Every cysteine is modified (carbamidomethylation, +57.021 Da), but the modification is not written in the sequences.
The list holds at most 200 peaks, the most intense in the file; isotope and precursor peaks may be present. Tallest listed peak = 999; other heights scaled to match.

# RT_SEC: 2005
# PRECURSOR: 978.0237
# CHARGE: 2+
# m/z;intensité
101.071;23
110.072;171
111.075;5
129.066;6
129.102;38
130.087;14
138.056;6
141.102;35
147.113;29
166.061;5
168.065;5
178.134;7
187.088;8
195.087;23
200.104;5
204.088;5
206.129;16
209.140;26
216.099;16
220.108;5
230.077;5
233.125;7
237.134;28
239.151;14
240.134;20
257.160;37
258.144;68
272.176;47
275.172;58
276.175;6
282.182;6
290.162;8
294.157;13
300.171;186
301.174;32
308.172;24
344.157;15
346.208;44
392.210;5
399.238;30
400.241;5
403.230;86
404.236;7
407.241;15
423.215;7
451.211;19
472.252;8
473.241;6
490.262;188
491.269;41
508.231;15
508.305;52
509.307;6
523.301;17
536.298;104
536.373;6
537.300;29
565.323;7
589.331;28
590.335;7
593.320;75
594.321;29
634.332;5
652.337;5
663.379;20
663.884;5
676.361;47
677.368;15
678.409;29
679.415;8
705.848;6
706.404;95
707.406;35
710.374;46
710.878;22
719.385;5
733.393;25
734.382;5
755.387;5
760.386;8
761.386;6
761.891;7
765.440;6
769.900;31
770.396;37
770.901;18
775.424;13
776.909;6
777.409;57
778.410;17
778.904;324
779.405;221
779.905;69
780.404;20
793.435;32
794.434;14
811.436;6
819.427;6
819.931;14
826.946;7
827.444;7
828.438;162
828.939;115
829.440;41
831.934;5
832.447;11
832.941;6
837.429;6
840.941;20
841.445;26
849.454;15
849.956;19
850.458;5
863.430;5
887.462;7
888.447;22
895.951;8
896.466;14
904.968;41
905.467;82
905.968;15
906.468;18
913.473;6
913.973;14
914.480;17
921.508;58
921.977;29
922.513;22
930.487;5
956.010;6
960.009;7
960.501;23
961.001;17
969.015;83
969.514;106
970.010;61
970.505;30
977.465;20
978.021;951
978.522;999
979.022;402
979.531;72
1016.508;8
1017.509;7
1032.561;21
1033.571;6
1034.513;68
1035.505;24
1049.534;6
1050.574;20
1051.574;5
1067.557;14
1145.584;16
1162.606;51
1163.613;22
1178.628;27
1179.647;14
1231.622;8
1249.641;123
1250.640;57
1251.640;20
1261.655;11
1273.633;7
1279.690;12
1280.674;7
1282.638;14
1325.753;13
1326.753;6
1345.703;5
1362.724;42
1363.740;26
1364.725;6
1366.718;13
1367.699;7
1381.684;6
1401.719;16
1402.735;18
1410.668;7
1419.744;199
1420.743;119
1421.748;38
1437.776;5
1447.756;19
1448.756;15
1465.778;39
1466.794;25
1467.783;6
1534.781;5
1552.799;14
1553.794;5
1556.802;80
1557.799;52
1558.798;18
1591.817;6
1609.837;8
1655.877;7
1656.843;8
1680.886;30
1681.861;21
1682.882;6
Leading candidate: LWVHGLSKEQTSVSGAQK, firm
Molecular formula: C86H139N25O27; Theoretical neutral mass: 1954.0272 Da; Precursor mass error: +2.9 ppm; Intensity explained: 88%; Protein match: Semenogelin-1 (SEMG1, P04279); Residues: 166-183; Neutral mass: 1954.033 Da
Fragment annotation:
imm(Q)	101.071
imm(H)	110.072
imm(H) isotope	111.075
int GA	129.066
y1-H2O	129.102
y1-NH3	130.087
y1	147.113
int HG	195.087
int AQ	200.104
int VH-CO	209.140
int SGA	216.099
int VH	237.134
y2-H2O	257.160
y2-NH3	258.144
a2	272.176
y2	275.172
y2 isotope	276.175
int VHG	294.157
b2	300.171
b2 isotope	301.174
int HGL	308.172
int SGAQ	344.157
y3	346.208
b3	399.238
b3 isotope	400.241
y4	403.230
y4 isotope	404.236
int VHGL	407.241
int WVH	423.215
y5-H2O	472.252
y5	490.262
y5 isotope	491.269
a4	508.305
a4 isotope	509.307
b4	536.298
b4 isotope	537.300
a5	565.323
y6	589.331
y6 isotope	590.335
b5	593.320
b5 isotope	594.321
y7	676.361
y7 isotope	677.368
a6	678.409
a6 isotope	679.415
b6	706.404
b6 isotope	707.406
y14++	710.374
y14++ isotope	710.878
b13++	733.393
y8-NH3	760.386
y8-NH3 isotope	761.386
a7	765.440
y15-H2O++	769.900
y15-NH3++	770.396
y15-NH3++ isotope	770.901
b7-H2O	775.424
b14++	776.909
y8	777.409
y8 isotope	778.410
y15++	778.904
y15++ isotope	779.405
y15++ 2nd isotope	779.905
y15++ 3rd isotope	780.404
b7	793.435
b7 isotope	794.434
y16-H2O++	819.427
y16-NH3++	819.931
y16++	828.438
y16++ isotope	828.939
y16++ 2nd isotope	829.440
b16-H2O++	831.934
b16++	840.941
b16++ isotope	841.445
y9-H2O	887.462
y9-NH3	888.447
b17++	904.968
y9	905.467
y9 isotope	906.468
p-H2O++	969.015
p-H2O++ isotope	969.514
p-H2O++ 2nd isotope	970.010
p-H2O++ 3rd isotope	970.505
p++	978.021
p++ isotope	978.522
p++ 2nd isotope	979.022
p++ 3rd isotope	979.531
y10-H2O	1016.508
y10-H2O isotope	1017.509
b9-H2O	1032.561
b9-H2O isotope	1033.571
y10	1034.513
b9	1050.574
b9 isotope	1051.574
y11-NH3	1145.584
y11	1162.606
y11 isotope	1163.613
b10	1178.628
y12-H2O	1231.622
y12	1249.641
y12 isotope	1250.640
y12 2nd isotope	1251.640
b11	1279.690
y13-NH3	1345.703
y13	1362.724
b12	1366.718
y14	1419.744
y14 isotope	1420.743
y14 2nd isotope	1421.748
a13	1437.776
b13	1465.778
b13 isotope	1466.794
b14	1552.799
b14 isotope	1553.794
y15	1556.802
y15 isotope	1557.799
y15 2nd isotope	1558.798
b15-H2O	1591.817
b15	1609.837
y16	1655.877

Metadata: In terms of species, the sample is from Homo sapiens. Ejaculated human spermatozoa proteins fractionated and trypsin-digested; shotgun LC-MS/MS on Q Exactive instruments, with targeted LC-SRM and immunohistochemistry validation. The sample: material: ejaculated spermatozoa. Digested with trypsin. Fragmentation by HCD.